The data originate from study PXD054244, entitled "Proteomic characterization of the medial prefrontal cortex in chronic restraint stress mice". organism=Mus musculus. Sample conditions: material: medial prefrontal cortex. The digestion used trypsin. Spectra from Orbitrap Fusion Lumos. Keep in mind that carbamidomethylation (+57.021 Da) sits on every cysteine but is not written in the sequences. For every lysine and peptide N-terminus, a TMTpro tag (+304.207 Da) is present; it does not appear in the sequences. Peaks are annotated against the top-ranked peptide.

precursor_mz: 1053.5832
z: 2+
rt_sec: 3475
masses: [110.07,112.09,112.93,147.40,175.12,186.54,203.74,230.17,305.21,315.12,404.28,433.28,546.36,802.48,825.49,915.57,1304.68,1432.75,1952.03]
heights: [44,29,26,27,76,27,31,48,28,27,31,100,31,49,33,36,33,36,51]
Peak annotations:
Imm-R-NH3: 112.09
y1+: 175.12
whole tag: 305.21
b1+: 433.28
b2+: 546.36
b4+: 802.48
b5+: 915.57
y11+: 1304.68
y12+: 1432.75
Possible peptides:
- QLQQLSSWLALTEER (strong, 90%)
Mods: only the fixed ones
Chemical formula: C87[13C]7H153N23[15N]2O29
Precursor error: +3.6 ppm
Explained intensity: 55%
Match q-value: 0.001
From protein: Utrophin (Utrn, E9Q6R7)
Residues: 426-440
Protein's organism: Mus musculus
Residues the ladder does not order: S6-E14